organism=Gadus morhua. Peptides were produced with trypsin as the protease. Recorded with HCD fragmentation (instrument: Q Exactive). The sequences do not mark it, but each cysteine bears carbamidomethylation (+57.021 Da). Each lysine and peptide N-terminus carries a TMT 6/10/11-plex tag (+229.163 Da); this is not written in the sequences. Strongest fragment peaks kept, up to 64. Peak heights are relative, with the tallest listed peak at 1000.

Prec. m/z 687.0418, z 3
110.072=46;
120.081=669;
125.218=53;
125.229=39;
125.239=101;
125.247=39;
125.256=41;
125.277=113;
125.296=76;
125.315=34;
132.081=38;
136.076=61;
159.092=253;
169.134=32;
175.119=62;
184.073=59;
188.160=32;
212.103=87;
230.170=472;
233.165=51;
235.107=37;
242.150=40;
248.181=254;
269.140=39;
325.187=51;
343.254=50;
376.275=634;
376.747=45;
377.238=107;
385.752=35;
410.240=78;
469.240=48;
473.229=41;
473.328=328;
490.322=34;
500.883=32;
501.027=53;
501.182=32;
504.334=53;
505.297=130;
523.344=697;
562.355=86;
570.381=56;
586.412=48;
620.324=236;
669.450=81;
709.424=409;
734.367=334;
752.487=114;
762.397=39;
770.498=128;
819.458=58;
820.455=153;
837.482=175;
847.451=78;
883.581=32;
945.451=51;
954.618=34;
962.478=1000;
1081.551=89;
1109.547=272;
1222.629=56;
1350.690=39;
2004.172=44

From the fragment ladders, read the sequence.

Precursor (3+) at m/z 687.0418: neutral mass 2058.104 Da.

From the C-terminus, the y series, with water plus one proton (19.018) as its origin:
y1 376.275: +357.257 = K(+229.16)
y2 523.344: +147.069 = F
y3 709.424: +186.080 = W
y4 837.482: +128.058 = Q
Difference between MH+ and the last y ion: 1221.63 = residues left unassigned

b ions, from the N-terminus, starting at a proton (1.007):
b1 377.238: +376.231 = F with the terminal +229.16
b2 505.297: +128.059 = Q
b3 620.324: +115.027 = D
b4 734.367: +114.043 = N
b5 847.451: +113.084 = L/I
b6 962.478: +115.027 = D
b7 1109.547: +147.069 = F
b8 1222.629: +113.082 = L/I
b9 1350.690: +128.061 = Q
The gap from the last b ion to the whole peptide (MH+, less water) is 690.41, which corresponds to residues left unassigned

Record: peptide FQDNLDFIQWFK, matched; mass 2058.098 Da, calculated. The mass differences alone cannot distinguish L from I.

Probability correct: 0.99
What each peak is: {"immonium F": 120.081, "immonium W": 159.092, "tag ion": 230.170, "internal-IQ": 242.150, "y1": 376.275, "b1": 377.238, "b2": 505.297, "y2": 523.344, "b3": 620.324, "y3": 709.424, "b4": 734.367, "a5": 819.458, "y4-17": 820.455, "y4": 837.482, "b5": 847.451, "b6-17": 945.451, "b6": 962.478, "a7": 1081.551, "b7": 1109.547, "b8": 1222.629, "b9": 1350.690}